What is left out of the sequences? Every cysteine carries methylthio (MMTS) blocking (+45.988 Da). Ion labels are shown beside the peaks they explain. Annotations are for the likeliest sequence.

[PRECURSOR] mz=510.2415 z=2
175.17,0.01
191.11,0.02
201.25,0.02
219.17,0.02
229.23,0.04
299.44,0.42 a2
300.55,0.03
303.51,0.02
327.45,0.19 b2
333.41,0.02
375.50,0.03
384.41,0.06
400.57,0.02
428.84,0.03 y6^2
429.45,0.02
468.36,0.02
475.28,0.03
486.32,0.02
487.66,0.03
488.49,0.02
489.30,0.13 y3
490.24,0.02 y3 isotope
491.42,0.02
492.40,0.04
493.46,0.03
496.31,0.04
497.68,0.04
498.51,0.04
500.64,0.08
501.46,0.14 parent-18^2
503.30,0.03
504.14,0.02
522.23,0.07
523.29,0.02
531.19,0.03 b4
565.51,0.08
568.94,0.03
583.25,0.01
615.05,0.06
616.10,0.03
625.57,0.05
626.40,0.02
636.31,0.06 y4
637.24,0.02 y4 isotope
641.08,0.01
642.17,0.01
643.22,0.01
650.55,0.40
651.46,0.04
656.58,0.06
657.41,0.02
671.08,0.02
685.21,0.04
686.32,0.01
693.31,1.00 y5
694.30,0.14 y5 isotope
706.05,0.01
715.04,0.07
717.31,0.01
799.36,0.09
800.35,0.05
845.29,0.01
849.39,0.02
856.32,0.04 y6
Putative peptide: YYGFWQR (almost certain, 99%)
Molecular formula: C51H62N12O11
Theoretical neutral mass: 1018.4661 Da
Matched intensity: 52%
Cleavages seen: 4 of 6
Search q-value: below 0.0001
Taxon: Bemisia tabaci
Observed mass: 1018.468 Da

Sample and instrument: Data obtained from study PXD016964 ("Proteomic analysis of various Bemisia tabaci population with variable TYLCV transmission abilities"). Source species: Bemisia tabaci. Sample conditions: material: whole adult insects; medium: cotton seedlings. The proteins were cleaved with trypsin. Acquired on LTQ Orbitrap Velos. The fragment scans are low resolution (about ±0.5 m/z).